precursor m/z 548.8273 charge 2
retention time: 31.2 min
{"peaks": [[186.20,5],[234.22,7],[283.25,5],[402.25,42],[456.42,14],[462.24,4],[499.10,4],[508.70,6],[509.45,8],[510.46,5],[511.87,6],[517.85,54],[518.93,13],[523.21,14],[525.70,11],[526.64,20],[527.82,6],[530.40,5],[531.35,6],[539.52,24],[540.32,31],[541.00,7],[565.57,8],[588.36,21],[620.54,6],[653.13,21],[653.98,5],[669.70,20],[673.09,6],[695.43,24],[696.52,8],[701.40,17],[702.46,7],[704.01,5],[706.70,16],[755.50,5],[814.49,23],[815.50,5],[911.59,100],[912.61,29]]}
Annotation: 283.25: b2 | 402.25: y4 | 456.42: y9²⁺ | 509.45: b4 | 540.32: precursor-H2O²⁺ | 588.36: y6 | 695.43: b6 | 696.52: b6 13C | 701.40: y7 | 702.46: y7 13C | 814.49: y8 | 815.50: y8 13C | 911.59: y9 | 912.61: y9 13C
Call: K[+57.0215]PLIADGGIR
Probability: 50%
Competing matches: [+57.0215]-KPLIADGGIR, 40%
Localization is not certain.
Source protein: GMP reductase (guaC, A6QGN9); Precursor neutral mass: 1095.640 Da

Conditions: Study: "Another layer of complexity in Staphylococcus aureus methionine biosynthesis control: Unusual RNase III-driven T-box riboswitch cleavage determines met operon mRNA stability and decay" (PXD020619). The sample was obtained from Staphylococcus aureus subsp. aureus str. Newman. Recorded for this sample: strain: Newman; material: cells; medium: chemically defined medium without methionine; treatment: methionine addition after methionine deprivation; dose: 10 mM methionine; time: 60 min after methionine addition; method: Orbitrap Elite, label-free. The digestion used trypsin. The fragmentation method was CID. The fragment scans are low resolution (about ±0.5 m/z).